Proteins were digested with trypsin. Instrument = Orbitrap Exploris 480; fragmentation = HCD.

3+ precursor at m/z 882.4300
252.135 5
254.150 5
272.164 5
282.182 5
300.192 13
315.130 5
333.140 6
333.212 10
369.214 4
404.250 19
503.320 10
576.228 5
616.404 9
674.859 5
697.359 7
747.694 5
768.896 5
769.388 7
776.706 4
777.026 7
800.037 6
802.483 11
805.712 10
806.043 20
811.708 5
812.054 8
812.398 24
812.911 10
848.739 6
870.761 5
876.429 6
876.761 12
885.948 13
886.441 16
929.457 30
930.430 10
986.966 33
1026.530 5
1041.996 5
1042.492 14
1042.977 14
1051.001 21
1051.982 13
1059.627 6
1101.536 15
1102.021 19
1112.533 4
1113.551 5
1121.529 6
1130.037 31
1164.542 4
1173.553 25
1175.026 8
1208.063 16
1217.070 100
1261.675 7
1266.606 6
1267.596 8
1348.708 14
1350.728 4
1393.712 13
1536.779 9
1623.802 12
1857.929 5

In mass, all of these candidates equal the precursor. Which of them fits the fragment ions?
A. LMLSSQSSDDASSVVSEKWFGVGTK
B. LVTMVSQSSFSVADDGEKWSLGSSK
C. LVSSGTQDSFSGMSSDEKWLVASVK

The answer is C.

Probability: 0.99
Annotation: y23^2 (1217.070); y18^2 (986.966); y21^2 (1130.037); y17^2 (929.457); y22^2 (1173.553); y15^2 (812.398); y19^2 (1051.001); y4 (404.250); y23-H2O^2 (1208.063); y20^2 (1101.536); y12 (1348.708); y19-NH3^2 (1042.492); b3 (300.192); y16^2 (885.948); p-NH3^3 (876.761); y15 (1623.802); y7 (802.483); y5 (503.320); y3 (333.212); y6 (616.404); y14 (1536.779); y11 (1261.675); y9 (1059.627); b21^2 (1121.529); p-H2O^3 (876.429); y24^2 (1266.606); int SSGT (333.140); y14^2 (768.896); y19-H2O^2 (1041.996); y12^2 (674.859); y17 (1857.929); b3-H2O (282.182); y22-H2O^2 (1164.542); b4-H2O (369.214); b21-H2O^2 (1112.533)